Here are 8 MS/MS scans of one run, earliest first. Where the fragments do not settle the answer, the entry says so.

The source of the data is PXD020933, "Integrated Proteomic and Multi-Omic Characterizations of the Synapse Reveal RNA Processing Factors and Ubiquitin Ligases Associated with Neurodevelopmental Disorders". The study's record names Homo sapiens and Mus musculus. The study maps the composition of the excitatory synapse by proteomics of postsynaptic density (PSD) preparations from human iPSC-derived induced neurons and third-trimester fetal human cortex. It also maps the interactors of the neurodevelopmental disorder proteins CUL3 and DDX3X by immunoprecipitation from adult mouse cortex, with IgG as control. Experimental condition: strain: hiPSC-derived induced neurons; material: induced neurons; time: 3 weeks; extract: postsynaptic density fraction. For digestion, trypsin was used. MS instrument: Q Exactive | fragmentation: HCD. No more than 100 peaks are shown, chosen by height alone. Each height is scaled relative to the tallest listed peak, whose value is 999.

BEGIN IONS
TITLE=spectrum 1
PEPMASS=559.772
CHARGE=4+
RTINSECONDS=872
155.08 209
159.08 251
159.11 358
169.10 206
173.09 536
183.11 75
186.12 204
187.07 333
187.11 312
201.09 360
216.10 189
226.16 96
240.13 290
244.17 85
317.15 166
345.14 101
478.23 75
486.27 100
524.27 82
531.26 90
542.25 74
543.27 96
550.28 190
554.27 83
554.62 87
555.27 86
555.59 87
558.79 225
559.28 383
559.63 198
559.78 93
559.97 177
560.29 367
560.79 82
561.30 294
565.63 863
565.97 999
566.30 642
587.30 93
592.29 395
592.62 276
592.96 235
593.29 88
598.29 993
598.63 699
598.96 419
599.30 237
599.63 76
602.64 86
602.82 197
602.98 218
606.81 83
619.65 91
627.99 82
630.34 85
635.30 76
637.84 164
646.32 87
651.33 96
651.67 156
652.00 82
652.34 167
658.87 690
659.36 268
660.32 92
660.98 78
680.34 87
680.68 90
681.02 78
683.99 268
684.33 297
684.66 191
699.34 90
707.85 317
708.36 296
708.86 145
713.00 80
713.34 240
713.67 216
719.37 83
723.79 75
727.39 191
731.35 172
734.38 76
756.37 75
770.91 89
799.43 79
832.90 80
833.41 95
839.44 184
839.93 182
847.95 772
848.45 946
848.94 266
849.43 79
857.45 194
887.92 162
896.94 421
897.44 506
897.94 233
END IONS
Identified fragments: a2 at 159.11, b2-H2O at 169.10, b2 at 187.11, internal SAG at 216.10, b3-H2O at 240.13, internal SAGE at 345.14, y5 at 486.27, p-H2O^4 at 555.27, b7 at 598.29, b7 isotope at 599.30, y13-H3PO4^2 at 658.87, y19^3 at 660.32, y20^3 at 683.99, y20^3 isotope at 684.33, y20^3 2nd isotope at 684.66, y13-NH3^2 at 699.34, y13^2 at 707.85, y13^2 isotope at 708.36, y13^2 2nd isotope at 708.86, y21^3 at 713.00, y14-H3PO4^2 at 727.39, y15-H3PO4^2 at 770.91, y16-H3PO4^2 at 799.43, y17-H3PO4^2 at 847.95, y17-H3PO4^2 isotope at 848.45, y17-H2O^2 at 887.92, y17^2 at 896.94, y17^2 isotope at 897.44, y17^2 2nd isotope at 897.94
Candidate sequences:
1) VSAGEPGSHPS[Phospho]PAPRRSPAGNK (low, 40%)
2) VSAGEPGSHPSPAPRRS[Phospho]PAGNK (low, 40%)
The peaks do not settle the modification site.
Precursor neutral mass: 2235.059 Da

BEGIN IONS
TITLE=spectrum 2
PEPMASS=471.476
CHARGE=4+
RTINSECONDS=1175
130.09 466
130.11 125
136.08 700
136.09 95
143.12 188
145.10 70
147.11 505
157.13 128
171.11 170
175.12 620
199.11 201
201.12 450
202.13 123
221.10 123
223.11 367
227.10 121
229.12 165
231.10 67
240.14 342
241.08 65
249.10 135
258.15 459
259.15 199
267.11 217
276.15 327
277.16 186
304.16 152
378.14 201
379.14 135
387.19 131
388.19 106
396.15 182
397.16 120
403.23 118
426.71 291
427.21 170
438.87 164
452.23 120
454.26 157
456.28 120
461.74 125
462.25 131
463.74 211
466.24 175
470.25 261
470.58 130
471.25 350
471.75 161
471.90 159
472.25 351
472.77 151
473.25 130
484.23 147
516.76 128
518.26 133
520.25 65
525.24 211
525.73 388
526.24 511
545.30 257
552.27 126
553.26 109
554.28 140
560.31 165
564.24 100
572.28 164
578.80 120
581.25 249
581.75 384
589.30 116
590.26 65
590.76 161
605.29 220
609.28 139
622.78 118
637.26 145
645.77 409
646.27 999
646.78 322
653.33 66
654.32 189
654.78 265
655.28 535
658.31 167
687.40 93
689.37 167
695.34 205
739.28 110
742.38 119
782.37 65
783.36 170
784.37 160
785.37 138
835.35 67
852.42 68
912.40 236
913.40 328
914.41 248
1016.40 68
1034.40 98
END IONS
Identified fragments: Y immonium at 136.08, y1 at 175.12, y2 at 304.16, y6^2 at 426.71, y6^2 isotope at 427.21, b4 at 456.28, y7^2 at 484.23, y4 at 560.31, y8^2 at 564.24, y5 at 689.37, y6 at 852.42
Candidate sequences:
1) KVLDANNC[Carbamidomethyl]DYEQKER isolated at M+1 (fairly high, 85%)
Share of listed intensity explained: 13%
Precursor neutral mass: 1881.875 Da (M+1 peak)

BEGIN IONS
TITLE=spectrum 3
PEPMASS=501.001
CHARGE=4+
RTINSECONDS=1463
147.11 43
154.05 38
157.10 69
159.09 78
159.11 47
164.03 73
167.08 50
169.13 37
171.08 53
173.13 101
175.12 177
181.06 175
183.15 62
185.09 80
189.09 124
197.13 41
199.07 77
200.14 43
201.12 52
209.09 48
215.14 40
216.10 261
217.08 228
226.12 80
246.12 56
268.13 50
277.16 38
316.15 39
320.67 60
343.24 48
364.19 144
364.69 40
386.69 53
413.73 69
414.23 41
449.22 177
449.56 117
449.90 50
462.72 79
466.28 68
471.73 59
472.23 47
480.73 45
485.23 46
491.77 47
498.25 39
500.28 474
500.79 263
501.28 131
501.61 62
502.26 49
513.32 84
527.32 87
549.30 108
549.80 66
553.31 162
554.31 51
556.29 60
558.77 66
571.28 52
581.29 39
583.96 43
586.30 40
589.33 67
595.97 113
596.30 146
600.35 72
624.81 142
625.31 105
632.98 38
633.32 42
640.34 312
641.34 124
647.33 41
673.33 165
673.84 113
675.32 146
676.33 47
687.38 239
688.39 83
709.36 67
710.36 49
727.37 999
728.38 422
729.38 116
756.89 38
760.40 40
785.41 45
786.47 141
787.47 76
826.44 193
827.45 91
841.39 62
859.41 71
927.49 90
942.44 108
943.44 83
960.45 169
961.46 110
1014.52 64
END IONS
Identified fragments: W immonium at 159.09, y1 at 175.12, b2-NH3 at 199.07, b2 at 216.10, y4^2 at 277.16, y5^2 at 320.67, y6^2 at 364.19, y6^2 isotope at 364.69, y7^2 at 413.73, y7^2 isotope at 414.23, y3 at 466.28, b9-H2O^2 at 485.23, y4 at 553.31, y4 isotope at 554.31, y10^2 at 556.29, y16^3 at 595.97, y16^3 isotope at 596.30, y5 at 640.34, y5 isotope at 641.34, y6-H2O at 709.36, y6-H2O isotope at 710.36, y6 at 727.37, y6 isotope at 728.38, y6 2nd isotope at 729.38, y14^2 at 756.89, y7 at 826.44, y7 isotope at 827.45, y8 at 927.49, y9 at 1014.52
Candidate sequences:
1) SQSWSR[Methyl]GSPSTVSSSYKR (fairly high, 85%)
Share of listed intensity explained: 41%
Precursor neutral mass: 1999.975 Da

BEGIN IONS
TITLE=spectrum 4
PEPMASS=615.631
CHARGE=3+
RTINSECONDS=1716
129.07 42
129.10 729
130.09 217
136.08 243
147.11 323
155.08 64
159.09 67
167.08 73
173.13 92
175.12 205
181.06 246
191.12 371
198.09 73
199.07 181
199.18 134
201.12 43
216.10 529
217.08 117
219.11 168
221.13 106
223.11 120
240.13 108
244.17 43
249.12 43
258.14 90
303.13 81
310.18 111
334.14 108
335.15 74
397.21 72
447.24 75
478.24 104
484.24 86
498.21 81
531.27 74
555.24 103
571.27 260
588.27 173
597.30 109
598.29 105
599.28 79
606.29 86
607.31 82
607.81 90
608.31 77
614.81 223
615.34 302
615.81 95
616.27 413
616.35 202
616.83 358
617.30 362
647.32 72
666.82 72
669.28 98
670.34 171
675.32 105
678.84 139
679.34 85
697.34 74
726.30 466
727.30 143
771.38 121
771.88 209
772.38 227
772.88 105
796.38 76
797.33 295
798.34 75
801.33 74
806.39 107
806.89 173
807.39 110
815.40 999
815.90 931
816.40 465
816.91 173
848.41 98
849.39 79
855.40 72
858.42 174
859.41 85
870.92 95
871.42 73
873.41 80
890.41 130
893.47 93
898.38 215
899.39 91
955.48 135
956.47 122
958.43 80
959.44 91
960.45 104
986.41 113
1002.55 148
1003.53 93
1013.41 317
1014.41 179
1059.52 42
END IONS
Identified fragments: y1-H2O at 129.10, y1-NH3 at 130.09, Y immonium at 136.08, y1 at 147.11, W immonium at 159.09, b2-H2O at 198.09, b2-NH3 at 199.07, b2 at 216.10, b3 at 303.13, y2 at 310.18, y3 at 397.21, y9^2 at 478.24, y4 at 484.24, internal SWSR[Methyl] at 531.27, y5 at 571.27, b11^2 at 588.27, y6 at 670.34, y13^2 at 678.84, y13^2 isotope at 679.34, y7 at 771.38, y14^2 at 771.88, y14^2 isotope at 772.38, y14^2 2nd isotope at 772.88, y15-H2O^2 at 806.39, y15-H2O^2 isotope at 806.89, y15-H2O^2 2nd isotope at 807.39, y15^2 at 815.40, y15^2 isotope at 815.90, y15^2 2nd isotope at 816.40, y15^2 3rd isotope at 816.91, y8 at 858.42, y16-NH3^2 at 870.92, y16-NH3^2 isotope at 871.42, b8 at 890.41, y9 at 955.48
Candidate sequences:
1) SQSWSR[Methyl]GSPSTVSSSYK (fairly high, 85%)
Share of listed intensity explained: 48%
Precursor neutral mass: 1843.871 Da

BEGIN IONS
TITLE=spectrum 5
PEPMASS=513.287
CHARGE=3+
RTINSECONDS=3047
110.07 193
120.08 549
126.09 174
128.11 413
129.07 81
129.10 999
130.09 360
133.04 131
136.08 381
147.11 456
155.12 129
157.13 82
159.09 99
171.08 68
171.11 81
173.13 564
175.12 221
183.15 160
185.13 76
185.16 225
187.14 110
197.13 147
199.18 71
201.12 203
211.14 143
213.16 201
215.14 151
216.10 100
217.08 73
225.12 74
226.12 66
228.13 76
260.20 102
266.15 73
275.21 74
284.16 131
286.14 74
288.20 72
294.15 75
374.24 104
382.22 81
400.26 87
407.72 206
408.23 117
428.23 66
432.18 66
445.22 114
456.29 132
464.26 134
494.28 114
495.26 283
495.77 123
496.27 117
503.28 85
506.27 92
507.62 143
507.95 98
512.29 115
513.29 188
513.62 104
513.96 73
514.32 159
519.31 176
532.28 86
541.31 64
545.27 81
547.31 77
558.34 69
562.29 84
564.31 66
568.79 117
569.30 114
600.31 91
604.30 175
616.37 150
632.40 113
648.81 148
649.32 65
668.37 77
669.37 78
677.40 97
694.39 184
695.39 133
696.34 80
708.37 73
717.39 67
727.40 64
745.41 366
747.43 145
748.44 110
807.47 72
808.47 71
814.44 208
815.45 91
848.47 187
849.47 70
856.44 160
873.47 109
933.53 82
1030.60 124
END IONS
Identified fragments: y1-H2O at 129.10, y1-NH3 at 130.09, Y immonium at 136.08, y1 at 147.11, b1 at 171.11, b3-H2O^2 at 216.10, y2 at 260.20, b2 at 286.14, b3-NH3 at 432.18, b7-NH3^2 at 445.22, p-NH3^3 at 507.62, p-NH3^3 isotope at 507.95, y5 at 519.31, b4-NH3 at 545.27, b4 at 562.29, y6 at 632.40, y7 at 747.43, y7 isotope at 748.44, y8 at 848.47, y8 isotope at 849.47
Candidate sequences:
1) [Acetyl]-KDYLKTDISTALK (fairly high, 90%)
Share of listed intensity explained: 27%
Precursor neutral mass: 1536.839 Da

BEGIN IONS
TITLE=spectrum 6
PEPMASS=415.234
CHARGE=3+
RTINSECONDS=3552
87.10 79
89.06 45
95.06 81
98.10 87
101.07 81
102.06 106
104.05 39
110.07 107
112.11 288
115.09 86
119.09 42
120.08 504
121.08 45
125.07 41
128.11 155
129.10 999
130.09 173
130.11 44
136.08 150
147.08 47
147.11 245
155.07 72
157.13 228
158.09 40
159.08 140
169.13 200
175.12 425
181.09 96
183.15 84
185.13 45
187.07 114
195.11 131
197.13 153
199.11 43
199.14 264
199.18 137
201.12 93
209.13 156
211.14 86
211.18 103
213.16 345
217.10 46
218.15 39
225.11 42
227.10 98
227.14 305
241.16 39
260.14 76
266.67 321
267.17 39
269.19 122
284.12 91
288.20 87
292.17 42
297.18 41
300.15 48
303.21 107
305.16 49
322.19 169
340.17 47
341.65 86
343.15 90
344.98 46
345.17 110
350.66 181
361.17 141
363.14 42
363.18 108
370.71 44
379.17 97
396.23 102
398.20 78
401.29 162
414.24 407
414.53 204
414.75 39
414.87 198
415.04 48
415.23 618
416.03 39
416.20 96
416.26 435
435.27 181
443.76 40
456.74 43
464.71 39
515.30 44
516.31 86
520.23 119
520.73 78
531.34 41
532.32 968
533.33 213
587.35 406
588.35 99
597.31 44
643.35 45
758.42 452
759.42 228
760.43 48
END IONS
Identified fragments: E immonium at 102.06, M immonium at 104.05, a1 at 112.11, F immonium at 120.08, F immonium isotope at 121.08, y1-NH3 at 158.09, y1 at 175.12, a2 at 199.14, b2-H2O at 209.13, b2 at 227.14, y4^2 at 266.67, y4^2 isotope at 267.17, b5^2 at 292.17, y2-NH3 at 305.16, y2 at 322.19, b3-H2O at 340.17, y6-H2O^2 at 370.71, y3 at 435.27, y7^2 at 443.76, y4-NH3 at 515.30, y4 at 532.32, y4 isotope at 533.33, y5-H2O at 643.35, y6 at 758.42, y6 isotope at 759.42, y6 2nd isotope at 760.43
Candidate sequences:
1) [Delta:H(2)C(2)]-LSMKPEPLFR (fairly high, 90%)
Share of listed intensity explained: 35%
Precursor neutral mass: 1242.680 Da

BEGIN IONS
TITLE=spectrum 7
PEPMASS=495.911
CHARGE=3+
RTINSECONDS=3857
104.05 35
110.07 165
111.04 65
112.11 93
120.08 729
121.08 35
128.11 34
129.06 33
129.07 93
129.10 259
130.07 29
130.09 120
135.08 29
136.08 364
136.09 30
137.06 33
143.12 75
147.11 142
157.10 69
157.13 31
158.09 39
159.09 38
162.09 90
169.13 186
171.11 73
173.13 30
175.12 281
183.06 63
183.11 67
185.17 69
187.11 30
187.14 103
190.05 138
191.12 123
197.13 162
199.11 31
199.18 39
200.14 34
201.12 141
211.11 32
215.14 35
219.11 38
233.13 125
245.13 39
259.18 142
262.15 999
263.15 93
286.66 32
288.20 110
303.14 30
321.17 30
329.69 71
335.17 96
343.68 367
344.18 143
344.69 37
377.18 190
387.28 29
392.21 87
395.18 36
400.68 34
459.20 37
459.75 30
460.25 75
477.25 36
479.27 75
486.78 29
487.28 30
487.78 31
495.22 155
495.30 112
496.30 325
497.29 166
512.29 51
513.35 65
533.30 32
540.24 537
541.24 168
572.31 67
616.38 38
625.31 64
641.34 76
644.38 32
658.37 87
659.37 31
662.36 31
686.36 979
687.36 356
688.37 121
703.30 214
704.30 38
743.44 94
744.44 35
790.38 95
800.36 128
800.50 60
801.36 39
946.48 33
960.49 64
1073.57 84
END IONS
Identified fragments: F immonium at 120.08, F immonium isotope at 121.08, Y immonium at 136.08, y1-NH3 at 158.09, y1 at 175.12, y2-NH3 at 245.13, a2 at 259.18, y2 at 262.15, y2 isotope at 263.15, b4^2 at 286.66, b5-NH3^2 at 335.17, b5^2 at 343.68, b5^2 isotope at 344.18, b5^2 2nd isotope at 344.69, y3 at 377.18, b6^2 at 392.21, y6^2 at 400.68, y4 at 540.24, y4 isotope at 541.24, b4 at 572.31, a5 at 658.37, a5 isotope at 659.37, b5 at 686.36, b5 isotope at 687.36, b5 2nd isotope at 688.37, y5 at 703.30, y5 isotope at 704.30, y6 at 800.36, y6 isotope at 801.36, b7 at 946.48
Candidate sequences:
1) [Delta:H(2)C(2)]-FLRENPYYDSR (medium, 80%)
Precursor neutral mass: 1484.711 Da

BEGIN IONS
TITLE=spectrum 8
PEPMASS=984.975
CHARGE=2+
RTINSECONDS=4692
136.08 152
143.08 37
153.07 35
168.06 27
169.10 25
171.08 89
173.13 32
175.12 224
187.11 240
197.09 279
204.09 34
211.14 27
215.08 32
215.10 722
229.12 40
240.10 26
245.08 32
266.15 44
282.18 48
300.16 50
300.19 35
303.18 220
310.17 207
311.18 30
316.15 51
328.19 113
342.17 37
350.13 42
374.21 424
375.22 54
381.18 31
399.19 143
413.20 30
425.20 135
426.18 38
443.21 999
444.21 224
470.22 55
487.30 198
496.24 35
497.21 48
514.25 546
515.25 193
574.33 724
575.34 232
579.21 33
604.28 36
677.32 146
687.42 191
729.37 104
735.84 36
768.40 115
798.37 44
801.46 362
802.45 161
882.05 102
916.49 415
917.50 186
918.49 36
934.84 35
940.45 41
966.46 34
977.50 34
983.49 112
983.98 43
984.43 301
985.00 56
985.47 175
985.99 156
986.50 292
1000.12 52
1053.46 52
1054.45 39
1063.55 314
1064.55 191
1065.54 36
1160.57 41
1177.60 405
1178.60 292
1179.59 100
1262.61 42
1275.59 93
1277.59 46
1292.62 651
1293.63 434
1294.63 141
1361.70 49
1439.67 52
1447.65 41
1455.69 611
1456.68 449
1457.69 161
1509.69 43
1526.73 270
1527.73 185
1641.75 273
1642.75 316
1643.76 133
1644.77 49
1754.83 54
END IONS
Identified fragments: Y immonium at 136.08, y1 at 175.12, a2 at 187.11, b2-H2O at 197.09, b2 at 215.10, internal ID at 229.12, internal IDA at 300.16, a3 at 300.19, y2 at 303.18, b3-H2O at 310.17, b3-H2O isotope at 311.18, internal SID at 316.15, b3 at 328.19, internal DAY at 350.13, y3 at 374.21, y3 isotope at 375.22, b4-H2O at 425.20, b4 at 443.21, b4 isotope at 444.21, y4 at 487.30, b5-H2O at 496.24, b5 at 514.25, b5 isotope at 515.25, y5 at 574.33, y5 isotope at 575.34, b6 at 677.32, y6 at 687.42, y7 at 801.46, y8 at 916.49, y8 isotope at 917.50, y8 2nd isotope at 918.49, b9 at 1053.46, y9 at 1063.55, y9 isotope at 1064.55, y10-NH3 at 1160.57, y10 at 1177.60, y10 isotope at 1178.60, y11-NH3 at 1275.59, y11 at 1292.62, y11 isotope at 1293.63, y11 2nd isotope at 1294.63, y12 at 1455.69, y12 isotope at 1456.68, y12 2nd isotope at 1457.69, y13-NH3 at 1509.69, y13 at 1526.73, y13 isotope at 1527.73, y14 at 1641.75, y14 isotope at 1642.75, y14 2nd isotope at 1643.76, y14 3rd isotope at 1644.77, y15 at 1754.83
Candidate sequences:
1) [Delta:H(2)C(2)]-TSIDAYDNFDNISLAQR (medium, 80%)
Precursor neutral mass: 1967.935 Da